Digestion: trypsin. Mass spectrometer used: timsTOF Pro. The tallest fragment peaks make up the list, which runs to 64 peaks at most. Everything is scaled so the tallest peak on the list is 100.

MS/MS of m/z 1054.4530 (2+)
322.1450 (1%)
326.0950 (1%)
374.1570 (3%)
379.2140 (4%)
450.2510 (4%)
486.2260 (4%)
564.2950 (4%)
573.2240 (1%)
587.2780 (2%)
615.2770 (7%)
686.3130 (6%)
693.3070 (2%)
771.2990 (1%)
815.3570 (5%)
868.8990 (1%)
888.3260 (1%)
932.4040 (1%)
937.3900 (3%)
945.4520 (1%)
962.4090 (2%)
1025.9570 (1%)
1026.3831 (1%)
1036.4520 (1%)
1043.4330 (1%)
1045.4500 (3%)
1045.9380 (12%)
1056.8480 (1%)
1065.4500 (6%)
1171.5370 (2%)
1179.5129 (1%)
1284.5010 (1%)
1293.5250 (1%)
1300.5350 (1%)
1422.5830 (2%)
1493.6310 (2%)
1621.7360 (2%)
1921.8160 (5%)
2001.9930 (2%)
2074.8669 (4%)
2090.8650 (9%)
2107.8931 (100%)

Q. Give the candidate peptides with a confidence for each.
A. {"GEWLEAENNQEDENAGFR": "99%"}

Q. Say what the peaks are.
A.
| m/z | ion |
|---|---|
| 2107.8931 | p |
| 1045.9380 | p-NH3²⁺ |
| 615.2770 | b5 |
| 686.3130 | b6 |
| 1065.4500 | y9 |
| 1921.8160 | y16 |
| 815.3570 | b7 |
| 450.2510 | y4 |
| 564.2950 | y5 |
| 379.2140 | y3 |
| 486.2260 | b4 |
| 937.3900 | y8 |
| 1045.4500 | p-H2O²⁺ |
| 587.2780 | a5 |
| 1422.5830 | y12 |
| 1493.6310 | y13 |
| 1293.5250 | y11 |
| 1300.5350 | b11 |
| 1179.5129 | y10 |
| 1043.4330 | b9 |
| 1025.9570 | y17²⁺ |

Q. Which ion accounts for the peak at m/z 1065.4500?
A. Peak at m/z 1065.4500, assigned y9: the last 9 residues (QEDENAGFR), charge 1+.

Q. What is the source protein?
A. Glutamine--tRNA ligase (Fjoh_1012, A5FL79), residues 363 to 380.

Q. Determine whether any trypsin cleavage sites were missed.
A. It has none.

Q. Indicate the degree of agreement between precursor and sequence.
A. m/z (calc) = 1054.4512; error = +1.7 ppm.